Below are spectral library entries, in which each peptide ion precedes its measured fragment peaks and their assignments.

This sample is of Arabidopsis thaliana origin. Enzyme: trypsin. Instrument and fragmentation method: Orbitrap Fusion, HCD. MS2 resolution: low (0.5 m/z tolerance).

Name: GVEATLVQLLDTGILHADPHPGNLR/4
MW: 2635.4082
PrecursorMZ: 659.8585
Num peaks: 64
215.06 12
228.07 23
235.15 35
268.13 14 b3-H2O
286.05 17
288.18 9 y2
324.18 12
341.15 17
347.18 17
357.31 11 b4
363.29 21
369.18 12
387.20 27
396.07 81 y7^2
454.96 10
496.42 10
500.40 21
539.19 17
543.16 9
545.21 10
555.42 16
556.40 100 y5
557.42 59
558.39 10
571.67 13
576.48 11
587.48 23
597.47 12
614.02 34 y17^3 or y11^2
629.52 10
632.50 13
638.67 12
645.74 12
646.75 13
650.90 73
689.56 14
699.10 13 y13^2
708.52 20
750.03 23
790.54 98 y7
791.44 36 y7 13C
792.41 23
798.65 10
807.03 43 y15^2
807.89 27
863.51 30 y16^2
864.15 32
864.94 24
865.98 11
905.53 17 y8
920.37 54 y17^2
921.13 14
936.70 18
975.93 29
976.71 11
984.35 11 y18^2
985.31 19
1033.84 10 y19^2
1034.54 12
1049.72 19
1113.88 20
1114.98 10
1160.79 21
1161.74 13
Confidence in the match: 0.99

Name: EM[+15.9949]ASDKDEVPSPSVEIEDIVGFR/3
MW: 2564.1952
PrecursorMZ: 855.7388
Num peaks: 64
215.20 100
216.20 15
266.13 12
284.21 18
369.29 13
379.23 16 y3
383.28 12
398.18 12
413.20 13
450.39 12
478.29 15 y4
497.44 12
510.22 12
511.42 26 b9^2
584.58 13
591.45 19 y5
610.48 21
611.46 16
674.43 14
680.89 37 y12^2
681.41 25
681.96 14
684.41 12
701.49 23
702.54 17
703.35 14
706.43 26 y6
707.60 12 y6 13C
709.32 17
710.57 21
711.46 15
726.50 13
727.50 12
740.50 12 y20^3
743.35 15
744.51 22
745.42 28
746.38 12
781.82 14
798.53 15
835.61 56 y7
836.62 17 y7 13C
837.55 15
898.64 23
899.56 17
904.43 13 b8-H2O
922.48 15 b8
940.76 12
948.66 57 y8
957.61 13
994.61 13
1003.57 25 b9-H2O
1004.59 12
1021.61 47 b9
1022.59 20 b9 13C
1077.74 54 y9
1078.69 37 y9 13C
1079.68 20
1176.75 12 y10
1177.68 15
1263.82 18 y11
1265.84 11
1360.95 17 y12
1361.88 14 y12 13C
Confidence in the match: 0.99

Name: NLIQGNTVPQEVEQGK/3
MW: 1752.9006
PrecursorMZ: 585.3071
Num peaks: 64
226.17 17
228.14 23 b2
258.11 8
326.13 8
340.09 8
341.33 22 b3
355.02 20
357.08 15
371.19 9
385.27 10
398.08 8
401.25 11
413.43 13
444.90 8
449.19 12
451.25 10
457.74 71 y8^2
458.28 30
469.03 13
486.37 10
496.17 15
497.73 12
509.29 9
517.95 11
525.34 8
526.78 18
553.26 8
555.25 13
560.41 17 y5
562.31 8
601.60 10
605.64 10
648.02 23
664.57 8
671.65 14
680.57 8
689.46 10 y6
690.48 23
691.58 8
697.36 9
704.66 29
723.64 8
724.44 11 b7-NH3
725.38 10
726.52 10
732.45 9
733.47 11
737.47 8
741.60 22 b7
742.43 12 b7 13C
746.30 24
747.10 14
755.04 9
756.60 8
763.79 11
772.60 8
778.15 9
800.60 14
817.47 12 y7
823.38 11
848.47 9
914.70 100 y8
915.73 73 y8 13C
916.80 20
Confidence in the match: 0.99

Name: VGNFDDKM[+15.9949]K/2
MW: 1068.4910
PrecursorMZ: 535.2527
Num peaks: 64
234.14 13
244.14 9
271.23 28 b3
294.14 13 y2
358.15 13
359.20 10
369.21 10
390.25 10
400.17 11
417.66 8
419.21 8
422.24 24 y3
424.38 10
425.40 14
432.35 8
434.49 9
445.27 22
448.75 11
449.30 12
453.76 27
454.52 10
457.48 54 y7^2
461.02 11
468.66 15
472.07 9
473.37 15
477.28 20
478.03 12
480.77 19
483.46 8
485.82 100 y8^2
486.33 18
486.85 13
489.46 13
490.33 9
494.39 20
495.19 9
495.97 24
503.23 36
503.81 19
504.70 25
513.58 19
526.77 39
533.18 9 b5
537.40 31 y4
588.47 26
589.38 12
648.37 10 b6
652.46 41 y5
653.54 24
735.49 25
736.41 8
799.53 43 y6
800.46 11 y6 13C
849.53 19
889.64 12
890.61 8
906.60 33
907.68 24
913.67 20 y7
953.66 20
954.64 11
970.65 37 y8
971.61 21 y8 13C
Confidence in the match: 0.99

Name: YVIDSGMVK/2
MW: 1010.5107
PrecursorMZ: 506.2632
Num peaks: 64
215.15 5
229.14 2
235.16 92 a2
236.05 13
243.20 2
246.26 10 y2
259.81 2
263.17 24 b2
264.35 5
276.21 4
280.23 2
288.33 9
289.28 3
316.14 3
335.71 7
360.38 2
375.50 3
391.16 12
391.88 4
399.20 2
423.19 2
428.21 4
434.34 9 y4
443.48 3
472.24 4
478.51 3
485.94 2
486.44 3
490.17 7
491.27 4
497.37 3
500.41 5
504.26 8
514.39 6
521.40 30 y5
522.30 6 y5 13C
527.24 2
542.98 5
544.04 4
561.34 2
575.34 4
585.34 3
598.83 4
599.57 3
600.77 8
603.36 4
606.94 2
607.74 7
614.29 5
614.97 8
615.57 4
636.44 27 y6
637.38 15
648.95 2
680.49 4
681.03 3
681.51 2
731.56 4 y7-H2O
749.56 100 y7
750.55 43 y7 13C
751.66 3
845.68 2
848.65 15 y8
849.75 6 y8 13C
Confidence in the match: 0.98